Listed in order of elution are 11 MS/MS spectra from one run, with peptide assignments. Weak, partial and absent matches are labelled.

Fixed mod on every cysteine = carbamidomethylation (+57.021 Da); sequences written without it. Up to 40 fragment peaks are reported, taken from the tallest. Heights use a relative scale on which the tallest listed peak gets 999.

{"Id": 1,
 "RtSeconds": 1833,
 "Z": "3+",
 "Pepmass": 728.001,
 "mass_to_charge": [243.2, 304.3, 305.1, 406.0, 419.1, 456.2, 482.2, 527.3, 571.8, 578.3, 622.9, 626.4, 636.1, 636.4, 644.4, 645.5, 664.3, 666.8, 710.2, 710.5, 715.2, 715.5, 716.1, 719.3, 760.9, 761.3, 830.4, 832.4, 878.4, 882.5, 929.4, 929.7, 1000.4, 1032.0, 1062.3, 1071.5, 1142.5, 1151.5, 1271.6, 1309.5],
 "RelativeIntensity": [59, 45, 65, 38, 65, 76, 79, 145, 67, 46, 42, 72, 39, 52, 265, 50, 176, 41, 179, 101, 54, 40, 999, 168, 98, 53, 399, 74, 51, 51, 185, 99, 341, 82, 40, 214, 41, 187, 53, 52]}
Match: NQYGQGQQSANSSSTPKPTTT (0.90)
Peak annotations: 644.4 = y6, 710.2 = b14-H2O^2, 719.3 = b14^2, 760.9 = b15-H2O^2, 1032.0 = b20^2, 832.4 = y8, 626.4 = y6-H2O, 419.1 = y4, 243.2 = b2, 882.5 = b17^2, 645.5 = y6+i, 304.3 = y3-H2O, 666.8 = b13-H2O^2, 1062.3 = b10, 406.0 = b3

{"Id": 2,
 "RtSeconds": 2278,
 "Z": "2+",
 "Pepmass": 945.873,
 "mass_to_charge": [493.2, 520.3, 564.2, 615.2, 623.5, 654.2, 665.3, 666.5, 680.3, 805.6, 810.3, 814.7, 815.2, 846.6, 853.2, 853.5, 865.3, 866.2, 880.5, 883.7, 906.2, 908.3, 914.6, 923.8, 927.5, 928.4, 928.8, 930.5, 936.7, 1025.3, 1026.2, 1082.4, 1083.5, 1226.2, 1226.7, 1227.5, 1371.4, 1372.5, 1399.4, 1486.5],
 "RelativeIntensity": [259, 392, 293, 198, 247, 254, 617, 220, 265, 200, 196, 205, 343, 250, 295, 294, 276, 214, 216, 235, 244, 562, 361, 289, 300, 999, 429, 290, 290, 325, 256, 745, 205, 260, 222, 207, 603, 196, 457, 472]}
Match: VYAADCEGCAETAGDSSK (0.99)
Peak annotations: 1082.4 = y11, 665.3 = y7, 1371.4 = y13, 1486.5 = y14, 520.3 = b5, 815.2 = y16^2, 1025.3 = y10, 564.2 = y6, 936.7 = prec-H2O^2, 865.3 = y9, 680.3 = b6, 493.2 = y5, 1026.2 = y10+i, 666.5 = y7+i, 1083.5 = y11+i, 1372.5 = y13+i

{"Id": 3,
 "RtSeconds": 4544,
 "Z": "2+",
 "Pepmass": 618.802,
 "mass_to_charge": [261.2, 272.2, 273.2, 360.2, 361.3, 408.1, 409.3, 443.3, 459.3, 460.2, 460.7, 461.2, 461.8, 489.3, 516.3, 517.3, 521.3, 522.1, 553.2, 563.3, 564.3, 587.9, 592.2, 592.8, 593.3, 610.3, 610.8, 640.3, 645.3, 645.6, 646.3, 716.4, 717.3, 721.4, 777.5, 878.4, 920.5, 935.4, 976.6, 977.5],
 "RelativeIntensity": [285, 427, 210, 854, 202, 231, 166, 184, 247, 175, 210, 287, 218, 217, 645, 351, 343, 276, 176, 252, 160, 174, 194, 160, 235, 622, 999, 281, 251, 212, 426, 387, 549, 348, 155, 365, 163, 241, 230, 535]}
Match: MEFLAEGVGQR (0.99)
Peak annotations: 360.2 = y3, 516.3 = y5, 716.4 = y7, 721.4 = b6, 521.3 = b4, 261.2 = b2, 645.3 = y6, 459.3 = y4, 408.1 = b3, 976.6 = y9, 361.3 = y3+i, 592.2 = b5, 553.2 = y10^2

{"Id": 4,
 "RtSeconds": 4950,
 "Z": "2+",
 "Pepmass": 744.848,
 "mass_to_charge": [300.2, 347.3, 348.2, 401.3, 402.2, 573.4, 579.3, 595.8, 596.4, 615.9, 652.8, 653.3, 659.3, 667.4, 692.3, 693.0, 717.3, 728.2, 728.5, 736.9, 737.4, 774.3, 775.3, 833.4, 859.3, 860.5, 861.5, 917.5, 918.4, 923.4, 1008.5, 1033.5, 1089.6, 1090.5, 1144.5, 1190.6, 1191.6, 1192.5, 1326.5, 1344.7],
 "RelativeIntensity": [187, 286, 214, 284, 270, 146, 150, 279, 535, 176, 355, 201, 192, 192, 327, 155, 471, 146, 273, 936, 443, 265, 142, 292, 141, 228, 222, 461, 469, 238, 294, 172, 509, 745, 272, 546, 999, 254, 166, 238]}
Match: DAITGDGPDGGWSIK (0.90)
Peak annotations: 347.3 = y3, 401.3 = b4, 300.2 = b3, 573.4 = b6 or y5-NH3, 859.3 = y8

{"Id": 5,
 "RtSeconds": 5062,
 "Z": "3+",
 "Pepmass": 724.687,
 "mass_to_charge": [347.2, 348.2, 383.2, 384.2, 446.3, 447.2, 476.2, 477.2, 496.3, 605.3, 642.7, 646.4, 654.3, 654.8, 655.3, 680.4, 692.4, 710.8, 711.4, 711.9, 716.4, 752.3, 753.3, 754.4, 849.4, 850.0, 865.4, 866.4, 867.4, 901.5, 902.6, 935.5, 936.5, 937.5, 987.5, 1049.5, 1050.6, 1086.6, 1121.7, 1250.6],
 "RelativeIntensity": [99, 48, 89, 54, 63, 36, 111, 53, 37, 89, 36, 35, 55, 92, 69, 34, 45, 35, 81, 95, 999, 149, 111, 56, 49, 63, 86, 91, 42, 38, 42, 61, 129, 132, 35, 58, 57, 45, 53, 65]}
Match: LSAEHQVLSADGVIFEGDER (0.90)
Peak annotations: 752.3 = y6, 937.5 = a9, 476.2 = y4, 654.8 = b13^2, 383.2 = b4-H2O or b7^2, 605.3 = y5, 865.4 = y7, 711.4 = b14^2

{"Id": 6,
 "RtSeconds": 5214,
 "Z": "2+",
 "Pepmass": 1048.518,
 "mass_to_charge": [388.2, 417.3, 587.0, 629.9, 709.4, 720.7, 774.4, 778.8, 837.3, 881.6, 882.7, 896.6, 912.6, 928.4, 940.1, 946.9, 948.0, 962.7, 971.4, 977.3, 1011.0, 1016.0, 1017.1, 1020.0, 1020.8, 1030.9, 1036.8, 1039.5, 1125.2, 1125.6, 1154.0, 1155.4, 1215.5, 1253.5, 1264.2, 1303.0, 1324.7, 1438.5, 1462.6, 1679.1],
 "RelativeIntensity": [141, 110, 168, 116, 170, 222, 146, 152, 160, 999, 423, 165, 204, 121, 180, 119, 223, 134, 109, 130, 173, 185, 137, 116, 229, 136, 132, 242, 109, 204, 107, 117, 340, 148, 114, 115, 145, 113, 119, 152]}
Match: WTLQEGGAQDEPPTAGALVR (0.90)
Peak annotations: 881.6 = y9, 882.7 = y9+i, 1215.5 = b11, 1039.5 = prec-H2O^2, 1125.6 = y11, 1253.5 = y12, 1324.7 = y13, 971.4 = b9

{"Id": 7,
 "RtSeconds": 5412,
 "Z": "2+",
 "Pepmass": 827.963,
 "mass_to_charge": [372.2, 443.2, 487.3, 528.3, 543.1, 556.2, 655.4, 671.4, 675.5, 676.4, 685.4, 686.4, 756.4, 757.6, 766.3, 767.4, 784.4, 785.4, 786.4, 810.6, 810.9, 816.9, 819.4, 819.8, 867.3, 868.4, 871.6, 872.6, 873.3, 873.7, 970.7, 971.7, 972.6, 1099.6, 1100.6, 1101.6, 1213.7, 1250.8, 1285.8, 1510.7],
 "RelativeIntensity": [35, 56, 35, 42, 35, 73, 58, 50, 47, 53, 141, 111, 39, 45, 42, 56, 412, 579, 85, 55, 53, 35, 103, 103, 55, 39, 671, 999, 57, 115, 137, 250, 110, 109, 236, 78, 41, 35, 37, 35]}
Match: LEEALEVPVTSVQIK (0.99)
Peak annotations: 871.6 = y8, 784.4 = b7, 685.4 = b6, 970.7 = y9, 1099.6 = y10, 819.8 = prec-NH3^2, 556.2 = b5, 767.4 = b7-NH3, 443.2 = b4, 675.5 = y6, 757.6 = y7-NH3, 528.3 = a5, 766.3 = b7-H2O, 372.2 = b3, 487.3 = y4

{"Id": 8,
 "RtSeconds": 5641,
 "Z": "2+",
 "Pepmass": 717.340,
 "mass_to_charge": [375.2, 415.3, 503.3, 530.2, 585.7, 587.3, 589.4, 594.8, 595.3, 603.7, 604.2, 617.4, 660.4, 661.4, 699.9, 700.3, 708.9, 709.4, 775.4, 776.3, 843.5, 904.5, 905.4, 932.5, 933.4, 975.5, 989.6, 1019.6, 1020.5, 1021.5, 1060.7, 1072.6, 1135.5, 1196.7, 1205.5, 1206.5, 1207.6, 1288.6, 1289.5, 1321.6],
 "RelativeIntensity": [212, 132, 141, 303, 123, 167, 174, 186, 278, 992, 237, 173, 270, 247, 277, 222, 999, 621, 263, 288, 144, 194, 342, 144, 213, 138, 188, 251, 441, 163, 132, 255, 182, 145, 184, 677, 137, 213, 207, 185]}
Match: IDWDEDSAELLK (0.99)
Peak annotations: 603.7 = y10^2, 530.2 = b4, 660.4 = y6, 775.4 = y7, 1019.6 = y9, 904.5 = y8, 1205.5 = y10, 932.5 = b8, 415.3 = b3

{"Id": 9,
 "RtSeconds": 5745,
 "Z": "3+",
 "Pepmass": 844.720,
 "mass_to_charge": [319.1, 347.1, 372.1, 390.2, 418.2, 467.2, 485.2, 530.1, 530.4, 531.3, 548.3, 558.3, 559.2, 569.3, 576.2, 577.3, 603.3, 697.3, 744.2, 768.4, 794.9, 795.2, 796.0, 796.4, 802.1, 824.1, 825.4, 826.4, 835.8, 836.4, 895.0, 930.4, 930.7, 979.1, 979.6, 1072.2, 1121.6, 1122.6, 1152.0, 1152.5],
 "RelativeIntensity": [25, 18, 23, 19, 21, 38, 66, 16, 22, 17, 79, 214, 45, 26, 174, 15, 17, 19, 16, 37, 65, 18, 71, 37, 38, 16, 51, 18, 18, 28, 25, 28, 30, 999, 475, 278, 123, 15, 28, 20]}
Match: AGTCWPAVTGCLHPGALNFGCASK (0.90)
Peak annotations: 979.1 = y19^2, 1072.2 = y20^2, 558.3 = b5-H2O or y16-H2O^3, 576.2 = b5, 1121.6 = y11, 548.3 = a5, 794.9 = y15^2, 825.4 = b8-H2O, 802.1 = y22^3, 930.7 = y18^2, 836.4 = y16-H2O^2, 1152.0 = y21^2, 895.0 = y17^2, 372.1 = b4-H2O, 530.4 = y15^3, 826.4 = b8-H2O+i, 1122.6 = y11+i, 577.3 = b5+i

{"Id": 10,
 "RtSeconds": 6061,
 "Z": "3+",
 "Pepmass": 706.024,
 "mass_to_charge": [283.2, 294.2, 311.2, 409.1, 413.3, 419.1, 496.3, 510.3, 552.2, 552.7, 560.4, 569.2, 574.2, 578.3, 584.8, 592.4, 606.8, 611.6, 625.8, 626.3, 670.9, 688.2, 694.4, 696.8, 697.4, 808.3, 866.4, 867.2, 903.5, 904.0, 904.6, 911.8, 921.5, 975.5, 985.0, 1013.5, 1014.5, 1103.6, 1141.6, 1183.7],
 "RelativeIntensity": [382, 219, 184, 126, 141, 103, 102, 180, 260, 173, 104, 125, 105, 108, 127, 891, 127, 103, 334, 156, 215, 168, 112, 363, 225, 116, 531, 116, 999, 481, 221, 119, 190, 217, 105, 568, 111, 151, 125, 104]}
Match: FYGGRPILAQFCPVTDFK (0.99)
Peak annotations: 903.5 = y16^2, 1013.5 = y8, 866.4 = y7, 283.2 = a2, 696.8 = b12-H2O^2, 625.8 = b11^2, 552.2 = b10^2, 294.2 = y2, 975.5 = b9, 311.2 = b2, 510.3 = y4, 1103.6 = b10, 606.8 = y10^2, 409.1 = y3, 1141.6 = y9, 1014.5 = y8+i, 985.0 = y17^2

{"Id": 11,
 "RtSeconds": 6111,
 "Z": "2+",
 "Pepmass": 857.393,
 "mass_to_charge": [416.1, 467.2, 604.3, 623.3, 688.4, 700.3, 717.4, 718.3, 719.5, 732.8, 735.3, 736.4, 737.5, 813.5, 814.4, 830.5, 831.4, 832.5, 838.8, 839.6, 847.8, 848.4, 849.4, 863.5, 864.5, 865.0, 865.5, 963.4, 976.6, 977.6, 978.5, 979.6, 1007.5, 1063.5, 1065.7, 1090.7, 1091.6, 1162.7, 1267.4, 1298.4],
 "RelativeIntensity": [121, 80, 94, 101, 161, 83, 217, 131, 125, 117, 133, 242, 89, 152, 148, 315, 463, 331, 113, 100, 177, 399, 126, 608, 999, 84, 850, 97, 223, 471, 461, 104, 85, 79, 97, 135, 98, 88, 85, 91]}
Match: TWSYLDGFADAAGPSR (0.60); anything else (0.40)
Peak annotations: 848.4 = prec-H2O^2, 416.1 = y4, 623.3 = a5, 1298.4 = b12, 1063.5 = y11

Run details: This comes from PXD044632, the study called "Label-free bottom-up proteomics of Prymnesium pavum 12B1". Organism of origin: Prymnesium parvum. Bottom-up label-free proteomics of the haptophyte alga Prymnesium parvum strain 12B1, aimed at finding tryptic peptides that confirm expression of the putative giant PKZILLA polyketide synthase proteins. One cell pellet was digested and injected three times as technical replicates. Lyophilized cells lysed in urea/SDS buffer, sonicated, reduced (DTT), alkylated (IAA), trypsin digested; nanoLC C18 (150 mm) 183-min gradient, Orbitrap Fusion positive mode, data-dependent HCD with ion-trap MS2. Proteolysis: trypsin. Fragmentation by CID; spectra measured on Orbitrap Fusion. Fragment m/z values are accurate only to about 0.5.